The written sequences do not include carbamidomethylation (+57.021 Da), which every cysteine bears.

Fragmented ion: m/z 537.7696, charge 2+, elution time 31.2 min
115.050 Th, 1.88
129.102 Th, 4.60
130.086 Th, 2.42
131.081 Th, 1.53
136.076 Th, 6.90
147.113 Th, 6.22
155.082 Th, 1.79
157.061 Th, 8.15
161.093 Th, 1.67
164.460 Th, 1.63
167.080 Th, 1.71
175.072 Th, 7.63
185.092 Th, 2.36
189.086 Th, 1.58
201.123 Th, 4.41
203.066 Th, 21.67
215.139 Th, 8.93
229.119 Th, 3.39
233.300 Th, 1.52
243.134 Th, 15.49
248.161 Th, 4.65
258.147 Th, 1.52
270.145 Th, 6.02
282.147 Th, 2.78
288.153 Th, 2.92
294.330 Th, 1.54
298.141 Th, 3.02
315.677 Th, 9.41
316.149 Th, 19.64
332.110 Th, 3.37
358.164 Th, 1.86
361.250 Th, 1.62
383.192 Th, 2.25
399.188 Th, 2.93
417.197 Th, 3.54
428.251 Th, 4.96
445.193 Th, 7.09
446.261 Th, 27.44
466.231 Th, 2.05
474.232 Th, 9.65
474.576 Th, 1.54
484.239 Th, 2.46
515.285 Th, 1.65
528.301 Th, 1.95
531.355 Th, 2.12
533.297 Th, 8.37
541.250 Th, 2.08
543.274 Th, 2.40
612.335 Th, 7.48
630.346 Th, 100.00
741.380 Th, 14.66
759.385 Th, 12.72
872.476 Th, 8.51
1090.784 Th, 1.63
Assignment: SDLEPSPTTK - near certain, 99%
Mods: none
Theoretical neutral mass: 1073.5241 Da
Error: +0.5 ppm
Cleavages seen: 7 of 9
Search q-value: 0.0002
Source protein: Peptidase S1 domain-containing protein (RvY_15620-1, A0A1D1VVJ7)
Location: 569-578
Protein's organism: Ramazzottius varieornatus
Measured neutral mass: 1073.525 Da
Stretches of unproven order: S1-D2, P7-T8
Interpreted peaks:
115.050 Th, 1.88 unknown
129.102 Th, 4.60 y1-H2O+
130.086 Th, 2.42 y1-NH3+
131.081 Th, 1.53 unknown
136.076 Th, 6.90 unknown
147.113 Th, 6.22 y1+
155.082 Th, 1.79 unknown
157.061 Th, 8.15 unknown
161.093 Th, 1.67 unknown
164.460 Th, 1.63 unknown
167.080 Th, 1.71 unknown
175.072 Th, 7.63 a2+
185.092 Th, 2.36 int PS
189.086 Th, 1.58 unknown
201.123 Th, 4.41 int DL-CO
203.066 Th, 21.67 b2+
215.139 Th, 8.93 int LE-CO
229.119 Th, 3.39 int DL
233.300 Th, 1.52 unknown
243.134 Th, 15.49 int LE
248.161 Th, 4.65 y2+
258.147 Th, 1.52 y5-H2O++
270.145 Th, 6.02 unknown
282.147 Th, 2.78 int PSP
288.153 Th, 2.92 a3+
294.330 Th, 1.54 unknown
298.141 Th, 3.02 b3-H2O+
315.677 Th, 9.41 y6++
316.149 Th, 19.64 b3+
332.110 Th, 3.37 unknown
358.164 Th, 1.86 int DLE
361.250 Th, 1.62 unknown
383.192 Th, 2.25 int PSPT
399.188 Th, 2.93 unknown
417.197 Th, 3.54 a4+
428.251 Th, 4.96 y4-H2O+
445.193 Th, 7.09 b4+
446.261 Th, 27.44 y4+
466.231 Th, 2.05 unknown
474.232 Th, 9.65 unknown
474.576 Th, 1.54 unknown
484.239 Th, 2.46 int PSPTT
515.285 Th, 1.65 y5-H2O+
528.301 Th, 1.95 unknown
531.355 Th, 2.12 unknown
533.297 Th, 8.37 y5+
541.250 Th, 2.08 unknown
543.274 Th, 2.40 unknown
612.335 Th, 7.48 y6-H2O+
630.346 Th, 100.00 y6+
741.380 Th, 14.66 y7-H2O+
759.385 Th, 12.72 y7+
872.476 Th, 8.51 y8+
1090.784 Th, 1.63 unknown

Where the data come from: Species in the dataset: Ramazzottius varieornatus and Hypsibius exemplaris. Sample details: material: storage cells; treatment: starved 48 h. The digesting enzyme was trypsin. Acquisition details: instrument Orbitrap Exploris 480, fragmentation HCD.